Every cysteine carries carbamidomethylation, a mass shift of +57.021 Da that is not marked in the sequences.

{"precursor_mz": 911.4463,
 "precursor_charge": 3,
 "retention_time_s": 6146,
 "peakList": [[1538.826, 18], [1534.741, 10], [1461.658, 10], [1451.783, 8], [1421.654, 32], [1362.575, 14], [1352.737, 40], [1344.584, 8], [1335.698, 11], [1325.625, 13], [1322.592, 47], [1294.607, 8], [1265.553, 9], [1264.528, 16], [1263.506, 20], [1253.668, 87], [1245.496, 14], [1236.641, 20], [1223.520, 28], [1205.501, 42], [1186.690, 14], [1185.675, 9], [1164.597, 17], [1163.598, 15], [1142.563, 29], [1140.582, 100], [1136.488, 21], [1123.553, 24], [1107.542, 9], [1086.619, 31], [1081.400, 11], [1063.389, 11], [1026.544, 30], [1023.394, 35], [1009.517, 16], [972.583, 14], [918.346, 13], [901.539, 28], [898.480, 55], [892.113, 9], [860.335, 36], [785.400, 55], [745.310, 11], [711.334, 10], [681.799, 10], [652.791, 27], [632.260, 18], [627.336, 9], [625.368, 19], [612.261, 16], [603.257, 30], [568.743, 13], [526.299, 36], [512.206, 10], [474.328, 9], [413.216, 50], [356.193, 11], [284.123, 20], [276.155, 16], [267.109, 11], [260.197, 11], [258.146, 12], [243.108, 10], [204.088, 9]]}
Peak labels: y2 (276.155); y3 (413.216); y4 (526.299); y5 (625.368); y6 (785.400); y7 (898.480); y8 (1026.544); y9 (1140.582); y10 (1253.668); y10(2+) (627.336); y11 (1352.737); y12 (1451.783); y13 (1538.826); b7 (918.346); b8 (1081.400); y2-H2O (258.146); y8-NH3 (1009.517); y9-NH3 (1123.553); y10-NH3 (1236.641); y11-NH3 (1335.698); b8-H2O (1063.389); b10-H2O (1263.506); b10-H2O(2+) (632.260); b11-H2O (1362.575); b11-H2O(2+) (681.799); b12-H2O (1461.658); internal NQ (243.108); internal HE (267.109); internal LNQ (356.193)
Best candidate: (ac)-RM(ox)PCAEDYLSVVLNQLCVLHEK
Confidence: 60%
Competing matches: none found
Observed mass: 2731.317 Da

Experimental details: The origin of the sample is Homo sapiens. The sample: material: wound fluid; clinical group: fingertip amputation wound; treatment: silicone finger cap. Digestion of the proteins employed trypsin. Mass spectrometer: Q Exactive HF.